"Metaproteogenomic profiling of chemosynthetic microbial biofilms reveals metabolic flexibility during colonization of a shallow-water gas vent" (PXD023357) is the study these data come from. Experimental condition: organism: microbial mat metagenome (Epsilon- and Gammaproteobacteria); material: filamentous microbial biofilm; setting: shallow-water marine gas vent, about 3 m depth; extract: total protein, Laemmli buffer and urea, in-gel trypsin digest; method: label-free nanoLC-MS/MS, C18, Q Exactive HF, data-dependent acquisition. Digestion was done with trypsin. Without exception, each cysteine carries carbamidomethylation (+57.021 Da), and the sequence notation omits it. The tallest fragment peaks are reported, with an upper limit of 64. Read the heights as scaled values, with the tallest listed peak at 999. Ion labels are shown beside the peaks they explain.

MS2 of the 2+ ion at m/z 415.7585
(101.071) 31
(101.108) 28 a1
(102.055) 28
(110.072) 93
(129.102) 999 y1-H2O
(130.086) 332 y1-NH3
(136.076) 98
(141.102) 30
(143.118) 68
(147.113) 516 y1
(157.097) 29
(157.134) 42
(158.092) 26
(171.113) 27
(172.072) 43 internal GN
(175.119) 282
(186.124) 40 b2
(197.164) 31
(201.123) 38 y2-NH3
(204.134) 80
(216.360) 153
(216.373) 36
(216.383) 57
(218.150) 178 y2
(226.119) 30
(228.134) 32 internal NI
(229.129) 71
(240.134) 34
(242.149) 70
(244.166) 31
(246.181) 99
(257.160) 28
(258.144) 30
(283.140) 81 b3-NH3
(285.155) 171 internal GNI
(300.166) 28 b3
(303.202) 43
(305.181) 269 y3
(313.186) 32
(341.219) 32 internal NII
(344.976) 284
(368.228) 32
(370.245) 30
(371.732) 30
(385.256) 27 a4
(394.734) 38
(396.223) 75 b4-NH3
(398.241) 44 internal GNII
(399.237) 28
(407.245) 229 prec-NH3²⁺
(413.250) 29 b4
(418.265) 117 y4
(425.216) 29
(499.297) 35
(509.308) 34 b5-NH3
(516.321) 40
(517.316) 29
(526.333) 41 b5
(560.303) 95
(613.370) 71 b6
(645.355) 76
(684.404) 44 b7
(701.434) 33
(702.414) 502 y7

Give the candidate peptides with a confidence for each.
KGNIISAK
Match confidence: 0.99
Runners-up: none close

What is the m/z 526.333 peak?
The ion b5 accounts for m/z 526.333: the first 5 residues (KGNII), charge 1+.